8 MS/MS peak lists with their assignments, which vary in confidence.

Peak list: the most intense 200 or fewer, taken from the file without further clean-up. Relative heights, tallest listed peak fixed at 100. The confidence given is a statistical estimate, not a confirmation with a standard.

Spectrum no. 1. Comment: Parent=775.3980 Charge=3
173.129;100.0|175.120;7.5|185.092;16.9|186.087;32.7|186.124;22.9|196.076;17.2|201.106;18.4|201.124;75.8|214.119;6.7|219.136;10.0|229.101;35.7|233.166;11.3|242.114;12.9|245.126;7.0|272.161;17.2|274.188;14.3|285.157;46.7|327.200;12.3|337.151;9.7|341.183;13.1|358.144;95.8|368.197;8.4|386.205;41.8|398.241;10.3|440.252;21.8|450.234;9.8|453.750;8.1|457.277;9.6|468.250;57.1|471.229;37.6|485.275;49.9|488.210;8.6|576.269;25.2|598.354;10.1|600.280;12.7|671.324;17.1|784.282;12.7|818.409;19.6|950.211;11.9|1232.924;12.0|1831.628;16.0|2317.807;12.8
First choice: SLANVILGGYGTTSTAGGKPMEIS
Chance of being right: 90%
Competing matches: n/a
Theoretical neutral mass: 2323.1730 Da | Intensity explained: 73% | Backbone bonds with an ion: 8 of 23
Labelled peaks:
  173.129 a2
  186.087 AN internal
  186.124 GK internal
  201.106 PM-CO internal
  201.124 b2
  214.119 NV internal
  219.136 y2
  229.101 PM internal
  272.161 b3
  285.157 ANV internal
  358.144 PME internal
  368.197 b4-H2O
  386.205 b4
  398.241 LANV internal
  457.277 a5
  468.250 b5-NH3
  471.229 PMEI internal
  485.275 b5
  576.269 y5
  598.354 b6
  818.409 y8

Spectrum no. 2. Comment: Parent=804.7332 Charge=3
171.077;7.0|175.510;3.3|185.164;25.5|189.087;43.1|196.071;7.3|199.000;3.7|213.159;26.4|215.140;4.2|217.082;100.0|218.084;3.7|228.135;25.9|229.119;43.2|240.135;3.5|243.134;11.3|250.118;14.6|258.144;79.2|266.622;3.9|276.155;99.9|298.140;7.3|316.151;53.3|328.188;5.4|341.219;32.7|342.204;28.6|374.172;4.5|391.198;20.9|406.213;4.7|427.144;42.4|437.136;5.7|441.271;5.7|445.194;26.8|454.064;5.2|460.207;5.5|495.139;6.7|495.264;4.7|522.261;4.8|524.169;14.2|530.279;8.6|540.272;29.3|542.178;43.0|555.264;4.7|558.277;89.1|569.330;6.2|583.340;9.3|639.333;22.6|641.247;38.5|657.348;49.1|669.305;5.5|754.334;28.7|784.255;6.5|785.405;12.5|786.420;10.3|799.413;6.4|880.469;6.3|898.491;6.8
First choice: SEVELVQIVIDGVNYLVDC[+47.9847]EK
Chance of being right: 90%
Competing matches: n/a
Theoretical neutral mass: 2411.1778 Da | Intensity explained: 84% | Backbone bonds with an ion: 11 of 20
Labelled peaks:
  185.164 LV-CO internal
  189.087 a2
  213.159 LV internal
  215.140 EL-CO internal
  217.082 b2
  218.084 b2 iso1
  228.135 VQ internal
  229.119 EV internal
  243.134 EL internal
  258.144 y2-H2O
  276.155 y2
  298.140 b3-H2O
  316.151 b3
  328.188 VID internal
  341.219 LVQ internal
  342.204 VEL internal
  391.198 NYL internal
  441.271 VELV internal
  445.194 b4
  495.139 VDC[+47.9847]E internal
  524.169 y4-H2O
  540.272 b5-H2O
  542.178 y4
  558.277 b5
  639.333 b6-H2O
  641.247 y5
  657.348 b6
  754.334 y6
  785.405 b7
  898.491 b8

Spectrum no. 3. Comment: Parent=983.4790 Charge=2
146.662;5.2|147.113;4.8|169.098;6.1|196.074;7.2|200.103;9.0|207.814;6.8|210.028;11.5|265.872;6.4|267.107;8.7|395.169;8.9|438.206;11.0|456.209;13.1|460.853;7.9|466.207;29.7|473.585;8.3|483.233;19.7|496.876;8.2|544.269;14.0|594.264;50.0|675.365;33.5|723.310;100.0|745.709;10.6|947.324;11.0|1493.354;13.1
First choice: AQEHQEPAESALKGETGAL
Chance of being right: 90%
Competing matches: n/a
Theoretical neutral mass: 1964.9439 Da | Intensity explained: 64% | Backbone bonds with an ion: 5 of 18
Labelled peaks:
  169.098 PA internal
  200.103 b2
  267.107 EH internal
  395.169 QEH internal
  456.209 PAESA internal
  466.207 b4
  594.264 b5
  675.365 y7
  723.310 b6

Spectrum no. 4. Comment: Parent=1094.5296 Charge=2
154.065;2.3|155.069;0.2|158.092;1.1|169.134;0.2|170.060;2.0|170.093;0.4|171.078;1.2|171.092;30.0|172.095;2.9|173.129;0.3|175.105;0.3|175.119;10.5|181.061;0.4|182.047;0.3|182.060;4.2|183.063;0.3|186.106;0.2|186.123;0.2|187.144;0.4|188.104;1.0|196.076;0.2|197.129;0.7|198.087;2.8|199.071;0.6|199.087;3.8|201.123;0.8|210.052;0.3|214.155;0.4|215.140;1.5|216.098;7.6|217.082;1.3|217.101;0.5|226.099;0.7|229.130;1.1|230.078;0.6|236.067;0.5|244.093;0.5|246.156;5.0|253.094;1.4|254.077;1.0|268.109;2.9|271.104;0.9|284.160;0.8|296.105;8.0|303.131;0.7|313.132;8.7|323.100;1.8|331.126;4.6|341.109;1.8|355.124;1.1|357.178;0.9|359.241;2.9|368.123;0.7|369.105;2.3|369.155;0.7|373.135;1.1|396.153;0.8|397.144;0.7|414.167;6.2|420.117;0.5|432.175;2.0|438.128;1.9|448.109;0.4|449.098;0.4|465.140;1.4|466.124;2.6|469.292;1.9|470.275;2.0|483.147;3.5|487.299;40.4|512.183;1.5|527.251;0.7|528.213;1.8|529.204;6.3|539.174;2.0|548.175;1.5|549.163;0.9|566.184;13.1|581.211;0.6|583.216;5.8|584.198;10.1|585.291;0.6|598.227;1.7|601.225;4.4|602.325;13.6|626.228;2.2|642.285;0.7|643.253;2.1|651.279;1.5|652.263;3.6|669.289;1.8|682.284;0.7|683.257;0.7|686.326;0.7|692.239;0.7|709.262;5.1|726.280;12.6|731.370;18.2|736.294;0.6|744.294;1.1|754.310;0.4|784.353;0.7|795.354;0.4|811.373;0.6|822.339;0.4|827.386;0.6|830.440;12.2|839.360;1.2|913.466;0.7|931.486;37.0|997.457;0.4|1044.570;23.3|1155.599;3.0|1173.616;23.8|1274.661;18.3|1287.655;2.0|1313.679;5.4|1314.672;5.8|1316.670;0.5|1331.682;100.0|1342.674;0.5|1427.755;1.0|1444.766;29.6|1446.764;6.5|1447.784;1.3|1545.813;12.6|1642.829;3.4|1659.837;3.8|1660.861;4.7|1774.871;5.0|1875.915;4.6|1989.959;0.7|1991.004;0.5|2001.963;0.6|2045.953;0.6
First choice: SHGMTGAQTRFTFELPNHR with an M+1 precursor
Chance of being right: 40%
Competing matches: AQYHNLVM[+15.9949]ENREAEQALR [15%]
Another sequence also explains some of the peaks.
Labelled peaks, assuming the first:
  158.092 y1-NH3
  175.119 y1
  1316.670 y10
  1545.813 y12
  1774.871 y15
  1875.915 b17

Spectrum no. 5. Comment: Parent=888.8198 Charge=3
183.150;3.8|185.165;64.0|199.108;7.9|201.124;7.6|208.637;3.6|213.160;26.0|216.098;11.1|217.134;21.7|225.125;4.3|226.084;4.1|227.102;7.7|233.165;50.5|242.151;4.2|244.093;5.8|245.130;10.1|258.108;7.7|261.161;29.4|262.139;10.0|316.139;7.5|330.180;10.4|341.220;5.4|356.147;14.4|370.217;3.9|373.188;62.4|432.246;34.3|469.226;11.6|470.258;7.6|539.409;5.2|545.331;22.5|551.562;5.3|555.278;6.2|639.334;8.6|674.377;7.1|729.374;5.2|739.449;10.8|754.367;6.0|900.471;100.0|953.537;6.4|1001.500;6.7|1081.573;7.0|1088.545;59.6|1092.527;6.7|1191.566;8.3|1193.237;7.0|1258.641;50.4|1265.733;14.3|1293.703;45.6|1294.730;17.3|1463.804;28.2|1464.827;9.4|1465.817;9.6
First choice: VIQELRPTLNELGISTPEELGLDK
Chance of being right: 99%
Competing matches: n/a
Theoretical neutral mass: 2663.4382 Da | Intensity explained: 65% | Backbone bonds with an ion: 14 of 23
Labelled peaks:
  185.165 a2
  199.108 PT internal
  201.124 IS internal
  213.160 b2
  216.098 NE-CO internal
  226.084 NE-H2O internal
  227.102 PE internal
  242.151 IQ internal
  244.093 NE internal
  258.108 QE internal
  262.139 y2
  341.220 b3
  356.147 PEE internal
  432.246 y4
  469.226 PEEL internal
  470.258 b4
  545.331 y5
  555.278 PTLNE internal
  639.334 PEELGL internal
  674.377 y6
  739.449 b6
  900.471 y8
  1001.500 y9
  1088.545 y10
  1258.641 y12
  1293.703 b11
  1463.804 b13

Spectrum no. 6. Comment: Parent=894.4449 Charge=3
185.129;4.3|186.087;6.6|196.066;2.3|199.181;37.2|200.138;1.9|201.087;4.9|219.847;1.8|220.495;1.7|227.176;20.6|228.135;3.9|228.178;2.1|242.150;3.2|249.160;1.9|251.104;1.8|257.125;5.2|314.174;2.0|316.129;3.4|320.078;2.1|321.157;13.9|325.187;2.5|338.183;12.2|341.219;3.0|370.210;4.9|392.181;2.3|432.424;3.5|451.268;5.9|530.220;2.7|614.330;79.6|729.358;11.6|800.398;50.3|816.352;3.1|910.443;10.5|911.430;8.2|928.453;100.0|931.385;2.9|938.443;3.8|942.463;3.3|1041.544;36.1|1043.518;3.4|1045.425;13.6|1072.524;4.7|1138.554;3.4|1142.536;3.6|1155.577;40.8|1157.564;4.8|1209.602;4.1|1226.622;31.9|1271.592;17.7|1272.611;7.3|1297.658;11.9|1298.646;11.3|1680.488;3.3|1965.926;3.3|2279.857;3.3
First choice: LLNN[+0.9840]GDKWEAEIAANIQADYLYR
Chance of being right: 65%
Competing matches: n/a
Labelled peaks:
  185.129 IA internal
  186.087 AN internal
  199.181 a2
  200.138 LN-CO internal
  201.087 EA internal
  227.176 b2
  228.135 LN internal
  228.178 b2 iso1
  242.150 IQ internal
  257.125 AAN internal
  314.174 AEI internal
  316.129 WE internal
  321.157 y2-NH3
  338.183 y2
  341.219 b3
  370.210 IAAN internal
  392.181 y6-NH3 2+
  451.268 y3
  614.330 y4
  729.358 y5
  800.398 y6
  910.443 y7-H2O
  911.430 y7-NH3
  928.453 y7
  942.463 b8
  1041.544 y8
  1138.554 y9-NH3
  1142.536 b10
  1155.577 y9
  1209.602 y10-NH3
  1226.622 y10
  1271.592 b11
  1297.658 y11

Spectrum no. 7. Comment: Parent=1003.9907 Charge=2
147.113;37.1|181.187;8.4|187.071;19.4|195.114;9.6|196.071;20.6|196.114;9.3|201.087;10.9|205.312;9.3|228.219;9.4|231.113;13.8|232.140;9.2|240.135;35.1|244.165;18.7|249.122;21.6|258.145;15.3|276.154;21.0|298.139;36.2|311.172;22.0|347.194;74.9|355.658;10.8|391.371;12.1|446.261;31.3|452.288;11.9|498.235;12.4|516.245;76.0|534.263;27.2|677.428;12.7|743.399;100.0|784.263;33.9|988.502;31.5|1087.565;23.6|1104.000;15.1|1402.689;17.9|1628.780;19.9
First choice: EFKEAGEQVASSPAEVAEK with an M+1 precursor
Chance of being right: 90%
Competing matches: n/a
Theoretical neutral mass: 2004.9640 Da | Intensity explained: 63% | Backbone bonds with an ion: 8 of 18
Labelled peaks:
  147.113 y1
  187.071 GE internal
  201.087 EA internal
  249.122 a2
  258.145 y2-H2O
  276.154 y2
  298.139 PAE internal
  347.194 y3
  446.261 y4
  516.245 b4-H2O
  534.263 b4
  743.399 y7
  988.502 y10
  1087.565 y11

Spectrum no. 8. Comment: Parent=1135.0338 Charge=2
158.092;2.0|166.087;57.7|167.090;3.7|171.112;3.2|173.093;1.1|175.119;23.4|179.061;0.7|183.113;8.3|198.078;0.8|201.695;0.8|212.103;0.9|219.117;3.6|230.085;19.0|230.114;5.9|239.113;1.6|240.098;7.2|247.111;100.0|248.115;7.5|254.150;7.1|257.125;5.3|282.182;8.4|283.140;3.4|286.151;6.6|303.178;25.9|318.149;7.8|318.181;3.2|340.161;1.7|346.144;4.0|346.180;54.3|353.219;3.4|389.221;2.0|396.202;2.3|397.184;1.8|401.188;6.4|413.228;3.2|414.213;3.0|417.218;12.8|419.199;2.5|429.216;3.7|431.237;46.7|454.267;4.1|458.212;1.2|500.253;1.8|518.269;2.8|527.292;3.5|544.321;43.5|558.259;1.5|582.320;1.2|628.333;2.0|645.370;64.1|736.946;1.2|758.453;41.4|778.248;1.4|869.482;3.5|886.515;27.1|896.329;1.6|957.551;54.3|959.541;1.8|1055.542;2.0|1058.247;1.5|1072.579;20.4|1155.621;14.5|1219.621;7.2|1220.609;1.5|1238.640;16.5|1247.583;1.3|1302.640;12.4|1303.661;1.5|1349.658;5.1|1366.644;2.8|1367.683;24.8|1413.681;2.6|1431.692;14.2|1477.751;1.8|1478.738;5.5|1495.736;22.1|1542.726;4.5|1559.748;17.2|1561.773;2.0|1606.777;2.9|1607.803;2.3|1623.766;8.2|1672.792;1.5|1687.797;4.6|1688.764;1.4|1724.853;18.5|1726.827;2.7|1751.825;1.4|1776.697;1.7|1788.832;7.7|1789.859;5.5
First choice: VM[+15.9949]VATQQEM[+31.9898]MDAQLTLQQR
Chance of being right: 65%
Competing matches: VM[+15.9949]VATQQEMM[+31.9898]DAQLTLQQR [20%]
Localization is not certain.
Labelled peaks, assuming the first:
  158.092 y1-NH3
  171.112 VA internal
  173.093 AT internal
  175.119 y1
  183.113 b2-CH4SO
  212.103 TQ-H2O internal
  219.117 a2
  230.114 TQ internal
  247.111 b2
  248.115 b2 iso1
  257.125 QQ internal
  282.182 b3-CH4SO
  286.151 y2-NH3
  303.178 y2
  318.149 M[+15.9949]VA internal
  318.181 a3
  346.180 b3
  353.219 b4-CH4SO
  389.221 a4
  413.228 y3-H2O
  414.213 y3-NH3
  417.218 b4
  419.199 M[+15.9949]VAT internal
  431.237 y3
  454.267 b5-CH4SO
  500.253 b5-H2O
  518.269 b5
  527.292 y4-NH3
  544.321 y4
  645.370 y5
  758.453 y6
  869.482 y7-NH3
  886.515 y7
  957.551 y8
  1055.542 y9-NH3
  1072.579 y9
  1366.644 y11
  1623.766 y13
  1751.825 y14

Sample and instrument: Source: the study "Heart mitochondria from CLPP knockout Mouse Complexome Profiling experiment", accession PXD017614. Source species: Mus musculus. Cleaved with trypsin. The instrument used was Q Exactive. Fragments with a clear isotope pattern were recalculated as singly charged ions.